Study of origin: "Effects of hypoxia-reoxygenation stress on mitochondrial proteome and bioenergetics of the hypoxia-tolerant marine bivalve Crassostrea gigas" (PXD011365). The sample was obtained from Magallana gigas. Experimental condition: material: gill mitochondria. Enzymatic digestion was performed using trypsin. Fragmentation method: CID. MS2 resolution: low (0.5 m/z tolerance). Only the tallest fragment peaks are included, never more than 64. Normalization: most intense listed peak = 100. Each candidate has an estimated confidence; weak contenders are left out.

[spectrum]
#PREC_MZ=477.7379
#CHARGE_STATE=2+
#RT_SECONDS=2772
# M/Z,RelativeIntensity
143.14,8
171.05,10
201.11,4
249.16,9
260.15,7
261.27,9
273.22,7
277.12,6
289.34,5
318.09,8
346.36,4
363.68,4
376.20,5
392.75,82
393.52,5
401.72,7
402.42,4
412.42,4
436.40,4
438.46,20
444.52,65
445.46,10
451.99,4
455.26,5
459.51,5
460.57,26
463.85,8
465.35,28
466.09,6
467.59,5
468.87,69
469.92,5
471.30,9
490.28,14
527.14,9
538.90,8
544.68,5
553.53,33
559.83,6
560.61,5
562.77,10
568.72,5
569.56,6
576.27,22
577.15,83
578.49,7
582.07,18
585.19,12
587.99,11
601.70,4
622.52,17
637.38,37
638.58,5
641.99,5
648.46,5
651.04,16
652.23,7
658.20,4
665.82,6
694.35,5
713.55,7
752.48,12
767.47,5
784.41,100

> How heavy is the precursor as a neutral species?
Taking the proton mass 1.00728 off the m/z and then multiplying by 2 gives 953.461 Da.

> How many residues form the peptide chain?
It contains 8 residues.

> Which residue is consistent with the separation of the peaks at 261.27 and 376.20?
The separation is 114.93, consistent with aspartate (D) at residue mass 115.03.

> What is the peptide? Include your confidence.
- GIFFNDNK [99%]

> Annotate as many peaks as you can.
[(261.27, "y2 +NK"), (376.20, "y3 +D"), (490.28, "y4 +N"), (637.38, "y5 +F"), (784.41, "y6 +F"), (392.75, "y6²⁺"), (171.05, "b2 +GI"), (465.35, "b4 +FF"), (694.35, "b6 +ND"), (767.47, "y6-NH3"), (143.14, "a2"), (468.87, "parent-H2O²⁺"), (638.58, "y5 M+1")]

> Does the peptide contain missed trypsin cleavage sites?
None.

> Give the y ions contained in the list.
y2, y3, y4, y5 and y6.